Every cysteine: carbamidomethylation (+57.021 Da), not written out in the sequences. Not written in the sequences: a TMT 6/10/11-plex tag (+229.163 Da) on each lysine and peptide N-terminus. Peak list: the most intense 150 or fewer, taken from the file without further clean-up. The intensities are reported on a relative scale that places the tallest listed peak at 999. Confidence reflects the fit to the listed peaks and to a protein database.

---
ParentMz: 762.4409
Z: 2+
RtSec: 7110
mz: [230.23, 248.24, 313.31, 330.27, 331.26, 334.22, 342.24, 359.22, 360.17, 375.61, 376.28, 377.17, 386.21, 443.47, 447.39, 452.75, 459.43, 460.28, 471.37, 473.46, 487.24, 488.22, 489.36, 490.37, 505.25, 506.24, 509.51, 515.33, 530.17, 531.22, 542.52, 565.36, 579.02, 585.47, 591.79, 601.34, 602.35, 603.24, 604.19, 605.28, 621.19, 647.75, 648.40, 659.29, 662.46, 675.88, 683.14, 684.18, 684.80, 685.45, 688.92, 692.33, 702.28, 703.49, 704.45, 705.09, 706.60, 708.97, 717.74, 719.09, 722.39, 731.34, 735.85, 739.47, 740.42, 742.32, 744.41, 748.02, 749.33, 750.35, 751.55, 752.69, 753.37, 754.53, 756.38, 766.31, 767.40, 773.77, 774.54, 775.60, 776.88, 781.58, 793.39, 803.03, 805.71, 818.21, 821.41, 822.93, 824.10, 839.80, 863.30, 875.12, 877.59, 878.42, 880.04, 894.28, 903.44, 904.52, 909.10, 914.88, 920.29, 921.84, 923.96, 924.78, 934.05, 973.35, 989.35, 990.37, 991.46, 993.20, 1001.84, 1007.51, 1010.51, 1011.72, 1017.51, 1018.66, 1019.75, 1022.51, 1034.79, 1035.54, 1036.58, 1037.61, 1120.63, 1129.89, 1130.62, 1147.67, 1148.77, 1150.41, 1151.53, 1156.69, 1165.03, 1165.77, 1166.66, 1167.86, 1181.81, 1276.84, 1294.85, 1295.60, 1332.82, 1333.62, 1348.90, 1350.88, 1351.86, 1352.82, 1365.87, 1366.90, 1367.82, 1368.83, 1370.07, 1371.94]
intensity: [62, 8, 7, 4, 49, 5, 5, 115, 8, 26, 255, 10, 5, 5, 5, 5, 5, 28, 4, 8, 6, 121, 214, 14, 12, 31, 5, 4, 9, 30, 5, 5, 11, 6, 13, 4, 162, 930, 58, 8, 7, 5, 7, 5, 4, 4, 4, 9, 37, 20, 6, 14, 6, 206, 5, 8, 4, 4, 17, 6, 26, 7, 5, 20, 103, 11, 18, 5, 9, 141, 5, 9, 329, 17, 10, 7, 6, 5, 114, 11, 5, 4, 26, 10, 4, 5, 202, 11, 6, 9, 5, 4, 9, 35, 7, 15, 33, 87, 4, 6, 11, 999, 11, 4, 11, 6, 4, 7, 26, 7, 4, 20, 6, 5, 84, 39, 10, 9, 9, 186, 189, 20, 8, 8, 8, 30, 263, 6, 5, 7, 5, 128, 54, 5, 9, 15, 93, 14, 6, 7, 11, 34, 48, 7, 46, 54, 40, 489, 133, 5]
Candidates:
#1 EEDFATLLK (confident, 99%)
PTMs: only the fixed ones
Formula: C64[13C]8H116N12[15N]2O21
Error: +1.6 ppm
Intensity explained: 71%
Cleavages seen: 8 of 8
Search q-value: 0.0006
Protein: T-complex protein 1 subunit gamma (PAPYR_254, A0ABQ8UV95)
Organism: Paratrimastix pyriformis
Neutral mass: 1522.867 Da
Assignments: 331.26 is a1+, 359.22 is b1+, 360.17 is b1+ 13C, 376.28 is y1+, 377.17 is y1+ 13C, 460.28 is a2+, 488.22 is b2+, 489.36 is y2+, 490.37 is y2+ 13C, 602.35 is y3+, 603.24 is b3+, 604.19 is b3+ 13C, 703.49 is y4+, 704.45 is y4+ 13C, 722.39 is a4+, 750.35 is b4+, 753.37 is prec-H2O++, 774.54 is y5+, 775.60 is y5+ 13C, 793.39 is a5+, 821.41 is b5+, 903.44 is y6-H2O+, 904.52 is b6-H2O+ or y6-NH3+, 921.84 is y6+, 1007.51 is a7+, 1017.51 is b7-H2O+, 1035.54 is b7+, 1036.58 is y7+, 1037.61 is y7+ 13C, 1147.67 is y8-H2O+, 1148.77 is b8+ or y8-NH3+, 1165.77 is y8+, 1166.66 is y8+ 13C

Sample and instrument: Sample from Paratrimastix pyriformis. Conditions of this sample: material: cells; tmt channels: differential centrifugation subcellular fractions (LOPIT). Digestion protease: trypsin. Acquisition: CID on Orbitrap Fusion. Fragment masses are of low resolution, good to about 0.5 m/z.